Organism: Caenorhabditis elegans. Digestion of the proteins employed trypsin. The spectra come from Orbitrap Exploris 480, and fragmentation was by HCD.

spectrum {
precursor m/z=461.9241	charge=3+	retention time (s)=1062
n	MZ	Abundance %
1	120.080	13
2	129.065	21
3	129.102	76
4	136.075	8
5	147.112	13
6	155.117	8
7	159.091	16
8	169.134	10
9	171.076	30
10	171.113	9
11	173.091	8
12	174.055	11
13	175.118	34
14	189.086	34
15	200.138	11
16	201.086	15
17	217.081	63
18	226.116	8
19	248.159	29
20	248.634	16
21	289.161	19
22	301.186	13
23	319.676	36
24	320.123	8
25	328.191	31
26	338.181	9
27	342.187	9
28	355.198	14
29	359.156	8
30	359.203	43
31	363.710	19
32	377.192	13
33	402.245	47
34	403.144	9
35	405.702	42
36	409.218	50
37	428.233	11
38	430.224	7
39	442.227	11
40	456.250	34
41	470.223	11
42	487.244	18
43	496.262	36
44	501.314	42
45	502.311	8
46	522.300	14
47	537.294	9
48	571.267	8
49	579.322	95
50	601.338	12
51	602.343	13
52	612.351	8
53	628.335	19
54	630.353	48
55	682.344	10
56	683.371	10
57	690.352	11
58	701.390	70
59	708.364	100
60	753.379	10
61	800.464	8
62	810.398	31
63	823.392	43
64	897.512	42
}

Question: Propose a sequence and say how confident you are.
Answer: KDDKPVAEVINR
Confidence: 0.99
Alternatives: none

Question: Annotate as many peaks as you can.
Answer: {"171.076": "b3-H2O^2", "175.118": "y1", "226.116": "b2-H2O", "289.161": "y2", "342.187": "b6^2", "359.156": "b3", "402.245": "y3", "442.227": "b8^2", "456.250": "prec-NH3^3", "470.223": "b4-NH3", "487.244": "b4", "501.314": "y4", "612.351": "y5-H2O", "628.335": "y11^2", "630.353": "y5", "683.371": "b6", "701.390": "y6", "800.464": "y7", "897.512": "y8"}

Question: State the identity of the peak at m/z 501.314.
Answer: The annotation at m/z 501.314 is y4, which stands for the last 4 residues (VINR), charge 1+.

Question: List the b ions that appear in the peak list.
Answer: b3, b4, b6 and b8.

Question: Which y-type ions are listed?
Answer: y1, y2, y3, y4, y5, y6, y7, y8 and y11.